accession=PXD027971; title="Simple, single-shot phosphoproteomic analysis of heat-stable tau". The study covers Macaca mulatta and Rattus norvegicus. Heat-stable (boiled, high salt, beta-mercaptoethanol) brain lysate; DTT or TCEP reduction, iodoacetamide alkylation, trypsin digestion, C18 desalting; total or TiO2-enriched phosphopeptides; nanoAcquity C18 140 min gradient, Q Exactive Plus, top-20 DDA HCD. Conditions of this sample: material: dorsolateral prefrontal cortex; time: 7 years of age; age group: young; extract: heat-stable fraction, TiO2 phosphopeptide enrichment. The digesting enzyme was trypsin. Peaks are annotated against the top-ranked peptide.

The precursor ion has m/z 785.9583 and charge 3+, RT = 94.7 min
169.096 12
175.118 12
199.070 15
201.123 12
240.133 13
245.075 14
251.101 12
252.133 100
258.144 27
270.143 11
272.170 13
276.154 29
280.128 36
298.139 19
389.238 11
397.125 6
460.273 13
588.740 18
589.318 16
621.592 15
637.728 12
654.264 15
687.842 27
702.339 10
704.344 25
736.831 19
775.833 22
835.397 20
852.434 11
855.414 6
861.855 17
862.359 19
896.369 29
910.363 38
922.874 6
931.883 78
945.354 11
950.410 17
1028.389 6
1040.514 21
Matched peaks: 276.15 y2, 389.24 y3, 460.27 y4, 589.32 y5, 704.34 y6, 950.41 y8, 775.83 y13^2, 861.86 y15^2, 945.35 y16^2, 258.14 y2-H2O, 896.37 y16-H3PO4^2, 931.88 y17-H3PO4^2, 199.07 b2-H3PO4, 298.14 b3-H3PO4, 245.08 internal ED, 862.36 y15^2 iso1
Top hit: ES(ph)VAS(ph)GDDRAEEDMDEALEK
Match confidence: 50%
Alternative assignments: ES(ph)VAS(ph)GDDRAEEDMDEAIEK, probability 50%
Measured neutral mass: 2354.853 Da